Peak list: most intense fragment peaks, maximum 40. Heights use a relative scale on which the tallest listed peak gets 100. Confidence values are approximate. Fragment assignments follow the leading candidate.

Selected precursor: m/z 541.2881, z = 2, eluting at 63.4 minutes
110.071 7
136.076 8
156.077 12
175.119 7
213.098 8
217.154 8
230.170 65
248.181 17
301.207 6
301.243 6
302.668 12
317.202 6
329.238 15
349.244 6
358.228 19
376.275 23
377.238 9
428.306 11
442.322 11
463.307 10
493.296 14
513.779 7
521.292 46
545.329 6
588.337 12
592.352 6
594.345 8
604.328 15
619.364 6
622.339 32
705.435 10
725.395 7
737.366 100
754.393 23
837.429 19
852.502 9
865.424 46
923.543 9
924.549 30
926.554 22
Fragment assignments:
y2+ +VV: 217.154
b1+ +[+229.1629]-A: 301.207
b2+ +G: 358.228
b3+ +Y: 521.292
b4+ +T: 622.339
b5+ +D: 737.366
b6+ +Q: 865.424
b4-H2O+: 604.328
a3+: 493.296
a4+: 594.345
a6+: 837.429
imm(Y): 136.076
cleaved tag: 230.170
Call: [+229.1629]-AGYTDQVV
Certainty: 99%
Chemical formula: C45[13C]4H77N10[15N]O16
Calculated mass: 1080.5654 Da
Intensity explained: 56%
Bonds covered: 6 of 7
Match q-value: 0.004
Protein match: Alpha-enolase (Eno1, P17182)
Position in protein: 234-241
Taxon: Mus musculus
Cleavage: one end was not made by the enzyme
Order not shown by the fragments: none

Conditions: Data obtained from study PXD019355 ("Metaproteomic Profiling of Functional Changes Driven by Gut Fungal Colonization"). Source species: Mus musculus. Sample details: material: jejunal tissue. Protease for the digest: trypsin. Which instrument and fragmentation? Orbitrap Fusion Lumos and HCD.